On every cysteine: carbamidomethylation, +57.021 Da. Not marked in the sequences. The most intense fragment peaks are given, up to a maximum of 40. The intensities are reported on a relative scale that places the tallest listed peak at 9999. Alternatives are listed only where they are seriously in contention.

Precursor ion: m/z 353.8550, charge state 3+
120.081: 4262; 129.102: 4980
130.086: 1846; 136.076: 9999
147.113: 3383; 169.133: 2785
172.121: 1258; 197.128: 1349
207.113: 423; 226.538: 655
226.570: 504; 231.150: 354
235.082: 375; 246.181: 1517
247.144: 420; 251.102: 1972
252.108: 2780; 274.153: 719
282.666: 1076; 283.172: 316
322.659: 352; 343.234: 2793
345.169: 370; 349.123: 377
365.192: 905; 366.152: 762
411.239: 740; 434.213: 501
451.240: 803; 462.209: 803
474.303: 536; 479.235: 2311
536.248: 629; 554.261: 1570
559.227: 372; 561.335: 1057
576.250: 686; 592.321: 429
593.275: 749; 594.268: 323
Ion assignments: y1 = 147.113; y2 = 246.181; y3 = 343.234; y3++ = 172.121; b4 = 554.261; y1-H2O = 129.102; y1-NH3 = 130.086; b4-H2O = 536.248; a2 = 251.102; int(PV-CO) = 169.133; int(PV) = 197.128; imm. F = 120.081; imm. Y = 136.076
Best match: DYKFYPVK (0.95)
PTMs: none | Calculated mass: 1058.5437 Da | Precursor error: -0.5 ppm | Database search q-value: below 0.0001 | Source protein: ABC-type dipeptide/oligopeptide/nickel transport system, permease component (Ferpe_1839, H9UEE7) | Protein positions: 292-299 | Species: Fervidobacterium pennivorans | Measured neutral mass: 1058.543 Da | Order not fixed by the main ion series: D1-F4

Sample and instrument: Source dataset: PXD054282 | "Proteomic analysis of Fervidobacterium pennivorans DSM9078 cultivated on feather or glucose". The specimen is from Fervidobacterium pennivorans DSM 9078. Sample details: strain: DSM 9078; genome: CP003260. Proteolysis was carried out with trypsin. MS used: Orbitrap Exploris 480.